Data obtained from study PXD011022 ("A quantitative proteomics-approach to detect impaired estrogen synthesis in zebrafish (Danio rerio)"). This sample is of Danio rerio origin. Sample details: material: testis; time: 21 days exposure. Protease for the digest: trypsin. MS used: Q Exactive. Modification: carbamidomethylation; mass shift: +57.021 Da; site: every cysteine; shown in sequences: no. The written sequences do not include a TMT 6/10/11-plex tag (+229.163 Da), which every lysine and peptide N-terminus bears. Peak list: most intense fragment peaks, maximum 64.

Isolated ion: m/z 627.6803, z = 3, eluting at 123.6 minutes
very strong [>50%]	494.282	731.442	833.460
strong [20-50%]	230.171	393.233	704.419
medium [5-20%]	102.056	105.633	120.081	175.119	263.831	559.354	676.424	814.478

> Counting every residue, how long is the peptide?
15 amino acid residues.

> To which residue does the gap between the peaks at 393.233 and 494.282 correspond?
The gap comes to 101.049. The residue that fits is threonine (T), residue mass 101.048.

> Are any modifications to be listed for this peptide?
Yes, the peptide is modified: oxidation on M8.

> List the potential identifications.
YTPLEVAM(+15.99)ATVTALR
Estimated confidence: 0.99

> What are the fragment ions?
* 102.056 = immonium E
* 175.119 = y1
* 230.171 = whole tag
* 393.233 = b1
* 494.282 = b2
* 559.354 = y5
* 676.424 = a4
* 704.419 = b4
* 731.442 = y7
* 814.478 = y8-CH4SO
* 833.460 = b5

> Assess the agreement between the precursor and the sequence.
The theoretical value, m/z 627.6833, yields a relative error of -4.8 ppm.

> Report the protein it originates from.
Fructose-bisphosphate aldolase B (aldob, Q8JH71), residues 244 to 258.

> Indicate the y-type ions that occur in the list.
y1, y5 and y7.

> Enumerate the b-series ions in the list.
b1, b2, b4 and b5.